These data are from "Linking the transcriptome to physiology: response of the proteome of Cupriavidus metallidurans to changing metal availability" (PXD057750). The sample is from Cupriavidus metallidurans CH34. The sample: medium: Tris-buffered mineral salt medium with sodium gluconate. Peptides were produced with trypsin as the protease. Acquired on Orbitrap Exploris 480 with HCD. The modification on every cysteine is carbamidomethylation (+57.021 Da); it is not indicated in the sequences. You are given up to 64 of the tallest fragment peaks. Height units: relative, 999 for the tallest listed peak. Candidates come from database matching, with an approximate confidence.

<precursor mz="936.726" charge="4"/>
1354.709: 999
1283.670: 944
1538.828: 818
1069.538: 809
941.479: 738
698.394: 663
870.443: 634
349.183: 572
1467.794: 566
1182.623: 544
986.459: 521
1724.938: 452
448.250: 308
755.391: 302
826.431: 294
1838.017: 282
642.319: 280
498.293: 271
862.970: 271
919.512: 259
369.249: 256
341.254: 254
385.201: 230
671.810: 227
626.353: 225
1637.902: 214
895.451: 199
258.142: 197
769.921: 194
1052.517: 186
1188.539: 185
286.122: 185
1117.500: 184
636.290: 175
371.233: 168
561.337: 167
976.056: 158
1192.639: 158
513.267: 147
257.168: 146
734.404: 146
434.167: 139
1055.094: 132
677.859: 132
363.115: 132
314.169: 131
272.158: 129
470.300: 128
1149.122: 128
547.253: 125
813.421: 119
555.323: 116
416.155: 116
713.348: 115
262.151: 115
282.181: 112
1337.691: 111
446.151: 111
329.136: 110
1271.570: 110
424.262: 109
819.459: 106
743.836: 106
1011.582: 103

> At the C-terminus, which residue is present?
The residue is arginine (R).

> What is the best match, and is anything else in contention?
LAALEGAEACMATASGMSAILSVALATLQAGDHLVSSR
Estimated confidence: 0.99

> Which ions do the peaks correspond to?
y2 (262.151) | y3 (349.183) | y4 (448.250) | y5 (561.337) | y6 (698.394) | y7 (813.421) | y8 (870.443) | y9 (941.479) | y10 (1069.538) | y11 (1182.623) | y12 (1283.670) | y13 (1354.709) | y13²⁺ (677.859) | y14 (1467.794) | y14²⁺ (734.404) | y15 (1538.828) | y15²⁺ (769.921) | y16 (1637.902) | y16²⁺ (819.459) | y17 (1724.938) | y17²⁺ (862.970) | y18 (1838.017) | y18²⁺ (919.512) | y19²⁺ (976.056) | y20²⁺ (1011.582) | y21²⁺ (1055.094) | y23²⁺ (1149.122) | y24²⁺ (1192.639) | b4 (369.249) | b5 (498.293) | b7 (626.353) | b8 (755.391) | b9 (826.431) | b10 (986.459) | b11 (1117.500) | b12 (1188.539) | y10-NH3 (1052.517) | y13-NH3 (1337.691) | b13-H2O (1271.570) | a4 (341.254) | a5 (470.300) | internal SAI (272.158) | internal ALE (314.169) | internal ACM (363.115)

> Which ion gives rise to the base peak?
The peak at m/z 1354.709 is assigned to y13, which represents the last 13 residues (ATLQAGDHLVSSR), charge 1+.

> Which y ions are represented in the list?
y2, y3, y4, y5, y6, y7, y8, y9, y10, y11, y12, y13, y14, y15, y16, y17, y18, y19, y20, y21, y23 and y24.

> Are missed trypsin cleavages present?
No, none.

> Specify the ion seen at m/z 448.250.
Ion y4 is the peak at m/z 448.250: the last 4 residues (VSSR), charge 1+.